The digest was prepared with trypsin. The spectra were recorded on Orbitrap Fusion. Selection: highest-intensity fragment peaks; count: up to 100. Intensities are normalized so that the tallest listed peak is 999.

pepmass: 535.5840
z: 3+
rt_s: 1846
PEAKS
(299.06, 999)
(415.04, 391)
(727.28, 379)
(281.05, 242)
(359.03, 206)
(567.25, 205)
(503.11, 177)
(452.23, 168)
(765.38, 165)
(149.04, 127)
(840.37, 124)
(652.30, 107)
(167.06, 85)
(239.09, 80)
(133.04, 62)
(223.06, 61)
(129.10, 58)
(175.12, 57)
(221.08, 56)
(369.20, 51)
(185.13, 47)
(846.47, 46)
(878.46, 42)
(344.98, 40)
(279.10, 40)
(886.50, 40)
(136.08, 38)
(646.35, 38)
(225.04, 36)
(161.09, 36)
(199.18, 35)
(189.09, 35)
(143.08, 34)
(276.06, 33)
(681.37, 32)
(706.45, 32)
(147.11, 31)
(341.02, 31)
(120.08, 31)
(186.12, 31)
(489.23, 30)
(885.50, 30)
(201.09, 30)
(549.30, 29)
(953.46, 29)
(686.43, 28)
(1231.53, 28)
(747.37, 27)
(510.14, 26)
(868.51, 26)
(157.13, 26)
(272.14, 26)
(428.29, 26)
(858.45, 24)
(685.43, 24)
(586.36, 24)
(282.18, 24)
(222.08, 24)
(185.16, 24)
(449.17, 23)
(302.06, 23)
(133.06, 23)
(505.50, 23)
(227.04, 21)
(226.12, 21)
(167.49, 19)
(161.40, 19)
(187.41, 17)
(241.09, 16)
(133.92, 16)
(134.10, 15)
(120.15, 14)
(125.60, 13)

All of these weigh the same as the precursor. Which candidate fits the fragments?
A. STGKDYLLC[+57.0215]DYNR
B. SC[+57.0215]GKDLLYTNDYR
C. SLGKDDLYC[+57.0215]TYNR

Candidate A. Matched b and y ions stand at 12 for A, 2 for B and 2 for C.

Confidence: 99%
Peak labels: y1 +R at 175.12; y3 +YN at 452.23; y4 +D at 567.25; y5 +C[+57.0215] at 727.28; y6 +L at 840.37; y7 +L at 953.46; y9 +DY at 1231.53; b2 +ST at 189.09; b5 +GKD at 489.23; b6 +Y at 652.30; b7 +L at 765.38; b8 +L at 878.46; y2-NH3 at 272.14; b7-H2O at 747.37; a2 at 161.09; immonium C(cam) at 133.04; immonium Y at 136.08